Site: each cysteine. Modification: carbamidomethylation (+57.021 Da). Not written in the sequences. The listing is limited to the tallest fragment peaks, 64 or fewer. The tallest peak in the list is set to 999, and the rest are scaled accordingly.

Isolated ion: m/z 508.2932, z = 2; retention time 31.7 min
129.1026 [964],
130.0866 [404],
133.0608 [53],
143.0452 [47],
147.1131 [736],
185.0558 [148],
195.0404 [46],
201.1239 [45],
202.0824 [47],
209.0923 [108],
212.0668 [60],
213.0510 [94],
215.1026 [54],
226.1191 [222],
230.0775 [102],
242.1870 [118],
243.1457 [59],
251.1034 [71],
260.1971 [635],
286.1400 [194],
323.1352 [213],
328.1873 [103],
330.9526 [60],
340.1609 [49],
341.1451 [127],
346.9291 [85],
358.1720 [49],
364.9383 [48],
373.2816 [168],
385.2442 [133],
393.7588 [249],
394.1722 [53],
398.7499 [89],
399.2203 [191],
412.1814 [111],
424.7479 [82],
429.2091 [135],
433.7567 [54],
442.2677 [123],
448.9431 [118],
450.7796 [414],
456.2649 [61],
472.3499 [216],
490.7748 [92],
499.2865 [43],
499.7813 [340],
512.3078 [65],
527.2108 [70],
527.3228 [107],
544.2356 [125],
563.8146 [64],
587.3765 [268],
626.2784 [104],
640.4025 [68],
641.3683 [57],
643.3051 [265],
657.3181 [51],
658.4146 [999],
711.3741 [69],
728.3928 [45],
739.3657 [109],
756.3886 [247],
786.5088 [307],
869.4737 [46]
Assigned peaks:
mz,ion
129.10,y1-H2O
130.09,y1-NH3
147.11,y1
202.08,a2
212.07,b2-H2O
213.05,b2-NH3
215.10,internal DV
230.08,b2
242.19,y2-H2O
243.15,internal NK
260.20,y2
286.14,internal ADV
328.19,internal DVI
340.16,b3-H2O
341.15,b3-NH3
358.17,b3
373.28,y3
385.24,y7-NH3^2
393.76,y7^2
412.18,b4-NH3
429.21,b4
442.27,y8-NH3^2
450.78,y8^2
472.35,y4
499.29,precursor-H2O^2
499.78,precursor-NH3^2
527.21,b5-NH3
544.24,b5
587.38,y5
626.28,b6-NH3
640.40,y6-H2O
643.31,b6
658.41,y6
728.39,a7
739.37,b7-NH3
756.39,b7
786.51,y7
869.47,b8
Candidate sequences:
1. DNKADVILK (confidence 0.99)
Monoisotopic mass: 1014.5710 Da
Mass error: +0.9 ppm
Intensity explained: 78%
Bonds covered: 8 of 8
Neutral mass: 1014.572 Da
Order taken from the database: none

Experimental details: The sample under study is from Homo sapiens. Peptides were fragmented with HCD.